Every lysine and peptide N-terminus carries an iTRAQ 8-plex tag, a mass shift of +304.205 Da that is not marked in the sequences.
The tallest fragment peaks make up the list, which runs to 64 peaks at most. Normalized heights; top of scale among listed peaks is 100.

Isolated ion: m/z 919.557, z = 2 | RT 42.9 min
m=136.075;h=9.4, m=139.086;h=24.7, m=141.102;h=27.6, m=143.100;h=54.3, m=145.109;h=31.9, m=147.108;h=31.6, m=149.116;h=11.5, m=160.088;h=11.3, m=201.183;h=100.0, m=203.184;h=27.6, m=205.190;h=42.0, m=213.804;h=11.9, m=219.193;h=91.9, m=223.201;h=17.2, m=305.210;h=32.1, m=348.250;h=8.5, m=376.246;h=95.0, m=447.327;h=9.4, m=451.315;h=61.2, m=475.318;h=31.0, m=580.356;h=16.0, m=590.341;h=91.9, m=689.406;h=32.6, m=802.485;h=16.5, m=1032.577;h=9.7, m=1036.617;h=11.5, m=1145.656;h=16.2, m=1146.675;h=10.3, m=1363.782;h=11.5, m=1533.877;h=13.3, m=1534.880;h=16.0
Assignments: 305.210 is intact tag, 348.250 is a(1), 376.246 is b(1), 447.327 is a(2), 451.315 is y(1), 475.318 is b(2), 580.356 is y(2), 590.341 is b(3), 689.406 is b(4), 802.485 is b(5), 1032.577 is b(7), 1036.617 is y(6), 1145.656 is b(8), 1363.782 is y(9)
Candidate sequences:
* AVDVITELLEK | firm
Modified residues: only the fixed ones | Molecular formula: C69[13C]14H144N18[15N]2O25 | Explained intensity: 45% | Bond coverage: 9 of 10 | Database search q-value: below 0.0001 | Protein's organism: Acanthochromis polyacanthus | Residues the ladder does not order: T6-E7

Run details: Sample origin: Acanthochromis polyacanthus. Peptides were produced with trypsin as the protease. Mass spectrometer: Q Exactive HF.